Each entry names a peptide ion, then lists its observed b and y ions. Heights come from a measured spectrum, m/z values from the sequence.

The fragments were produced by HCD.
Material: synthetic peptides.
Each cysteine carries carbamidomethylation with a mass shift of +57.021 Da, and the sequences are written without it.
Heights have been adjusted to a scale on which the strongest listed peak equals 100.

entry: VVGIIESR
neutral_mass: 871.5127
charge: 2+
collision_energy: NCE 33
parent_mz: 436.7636
peaks:
  - {mz: 175.119, intensity: 12, ion: "y1+"}
  - {mz: 199.144, intensity: 14, ion: "b2+"}
  - {mz: 256.166, intensity: 9, ion: "b3+"}
  - {mz: 262.151, intensity: 17, ion: "y2+"}
  - {mz: 391.194, intensity: 6, ion: "y3+"}
  - {mz: 504.278, intensity: 21, ion: "y4+"}
  - {mz: 617.362, intensity: 5, ion: "y5+"}
  - {mz: 674.383, intensity: 100, ion: "y6+"}
  - {mz: 773.452, intensity: 13, ion: "y7+"}

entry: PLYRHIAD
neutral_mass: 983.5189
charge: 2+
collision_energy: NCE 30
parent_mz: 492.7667
peaks:
  - {mz: 134.045, intensity: 7, ion: "y1+"}
  - {mz: 205.082, intensity: 19, ion: "y2+"}
  - {mz: 211.144, intensity: 24, ion: "b2+"}
  - {mz: 334.187, intensity: 42, ion: "b5++"}
  - {mz: 390.729, intensity: 63, ion: "b6++"}
  - {mz: 426.248, intensity: 60, ion: "b7++"}
  - {mz: 444.240, intensity: 8, ion: "y7++"}
  - {mz: 530.309, intensity: 7, ion: "b4+"}
  - {mz: 611.326, intensity: 8, ion: "y5+"}
  - {mz: 667.367, intensity: 100, ion: "b5+"}
  - {mz: 774.389, intensity: 86, ion: "y6+"}
  - {mz: 780.452, intensity: 13, ion: "b6+"}
  - {mz: 887.473, intensity: 51, ion: "y7+"}

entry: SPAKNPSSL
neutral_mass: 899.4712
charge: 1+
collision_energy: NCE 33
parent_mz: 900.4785
peaks:
  - {mz: 185.092, intensity: 18, ion: "b2+"}
  - {mz: 256.129, intensity: 24, ion: "b3+"}
  - {mz: 384.224, intensity: 45, ion: "b4+"}
  - {mz: 403.219, intensity: 24, ion: "y4+"}
  - {mz: 498.267, intensity: 100, ion: "b5+"}
  - {mz: 517.262, intensity: 14, ion: "y5+"}
  - {mz: 595.320, intensity: 6, ion: "b6+"}
  - {mz: 645.357, intensity: 14, ion: "y6+"}
  - {mz: 682.352, intensity: 6, ion: "b7+"}
  - {mz: 769.384, intensity: 10, ion: "b8+"}
  - {mz: 813.446, intensity: 3, ion: "y8+"}

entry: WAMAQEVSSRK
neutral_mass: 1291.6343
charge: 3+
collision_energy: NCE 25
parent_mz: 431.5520
peaks:
  - {mz: 147.113, intensity: 3, ion: "y1+"}
  - {mz: 239.143, intensity: 6, ion: "y4++"}
  - {mz: 258.124, intensity: 15, ion: "b2+"}
  - {mz: 288.677, intensity: 14, ion: "y5++"}
  - {mz: 353.198, intensity: 2, ion: "y6++"}
  - {mz: 389.164, intensity: 4, ion: "b3+"}
  - {mz: 390.246, intensity: 9, ion: "y3+"}
  - {mz: 417.227, intensity: 10, ion: "y7++"}
  - {mz: 452.746, intensity: 30, ion: "y8++"}
  - {mz: 460.201, intensity: 7, ion: "b4+"}
  - {mz: 477.278, intensity: 71, ion: "y4+"}
  - {mz: 518.266, intensity: 76, ion: "y9++"}
  - {mz: 553.785, intensity: 100, ion: "y10++"}
  - {mz: 573.772, intensity: 1, ion: "b10++"}
  - {mz: 576.346, intensity: 26, ion: "y5+"}
  - {mz: 588.260, intensity: 2, ion: "b5+"}
  - {mz: 705.389, intensity: 19, ion: "y6+"}
  - {mz: 717.302, intensity: 5, ion: "b6+"}
  - {mz: 833.448, intensity: 6, ion: "y7+"}
  - {mz: 904.485, intensity: 7, ion: "y8+"}